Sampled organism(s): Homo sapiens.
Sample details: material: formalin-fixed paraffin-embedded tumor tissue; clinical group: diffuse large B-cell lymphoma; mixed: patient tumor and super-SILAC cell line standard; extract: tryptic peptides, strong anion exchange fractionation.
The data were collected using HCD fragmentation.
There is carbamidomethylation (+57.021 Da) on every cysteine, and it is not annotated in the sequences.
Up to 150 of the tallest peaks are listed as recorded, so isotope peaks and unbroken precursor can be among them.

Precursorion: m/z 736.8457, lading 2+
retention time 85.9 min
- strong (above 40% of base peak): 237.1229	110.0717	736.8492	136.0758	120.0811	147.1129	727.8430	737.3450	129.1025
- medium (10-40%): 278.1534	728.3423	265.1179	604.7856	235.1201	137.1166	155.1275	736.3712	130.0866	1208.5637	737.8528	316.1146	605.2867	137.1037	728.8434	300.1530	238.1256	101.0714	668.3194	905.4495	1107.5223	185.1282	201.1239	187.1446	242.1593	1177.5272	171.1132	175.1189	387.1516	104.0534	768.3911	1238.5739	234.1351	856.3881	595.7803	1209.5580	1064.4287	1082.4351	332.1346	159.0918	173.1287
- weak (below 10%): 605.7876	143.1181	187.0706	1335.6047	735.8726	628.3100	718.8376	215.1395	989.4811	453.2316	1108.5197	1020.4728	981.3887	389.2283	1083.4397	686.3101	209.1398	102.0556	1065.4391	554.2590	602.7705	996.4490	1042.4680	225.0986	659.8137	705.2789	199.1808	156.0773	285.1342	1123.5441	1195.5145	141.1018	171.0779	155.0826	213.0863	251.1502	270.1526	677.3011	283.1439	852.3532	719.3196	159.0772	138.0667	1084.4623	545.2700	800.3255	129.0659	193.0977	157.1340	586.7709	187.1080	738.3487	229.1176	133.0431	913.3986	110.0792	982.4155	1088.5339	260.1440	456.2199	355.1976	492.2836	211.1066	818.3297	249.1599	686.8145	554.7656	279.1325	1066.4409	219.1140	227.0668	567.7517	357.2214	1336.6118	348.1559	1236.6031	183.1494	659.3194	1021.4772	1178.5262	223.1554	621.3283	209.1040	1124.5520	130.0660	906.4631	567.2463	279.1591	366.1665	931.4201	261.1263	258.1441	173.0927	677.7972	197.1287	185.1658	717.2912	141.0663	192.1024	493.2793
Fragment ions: 147.11 y1, 278.15 y2, 492.28 y4, 621.33 y5, 768.39 y6, 905.45 y7, 453.23 y7^2, 1020.47 y8, 1107.52 y9, 554.26 y9^2, 1208.56 y10, 604.79 y10^2, 686.31 y11^2, 265.12 b2, 366.17 b3, 705.28 b6, 852.35 b7, 981.39 b8, 1082.44 b9, 1195.51 b10, 129.10 y1-18, 130.09 y1-17, 260.14 y2-18, 261.13 y2-17, 595.78 y10-18^2, 677.30 y11-18^2, 348.16 b3-18, 1064.43 b9-18, 1177.53 b10-18, 237.12 a2, 727.84 precursor-18^2, 187.14 internal-TI-28, 197.13 internal-TI-18, 215.14 internal-TI, 285.13 internal-HF, 102.06 immonium E, 104.05 immonium M, 110.07 immonium H, 120.08 immonium F, 136.08 immonium Y, 238.13 a2+i, 279.16 y2+i, 554.77 y9^2+i, 605.29 y10^2+i, 605.79 y10^2+2i, 677.80 y11-18^2+i, 686.81 y11^2+i, 728.34 precursor-18^2+i, 728.84 precursor-18^2+2i, 1021.48 y8+i, 1065.44 b9-18+i, 1066.44 b9-18+2i, 1083.44 b9+i, 1108.52 y9+i, 1178.53 b10-18+i, 1209.56 y10+i
Call: TYTSDHFETIMK (prob. 0.99)
Mods: none | Molecular formula: C65H97N15O22S | Mass error: +7.8 ppm | Share of listed intensity explained: 54% | Source protein: Bifunctional glutamate/proline--tRNA ligase (EPRS1, P07814) | Position in protein: 267-278 | Observed mass: 1471.677 Da | Order not fixed by the main ion series: none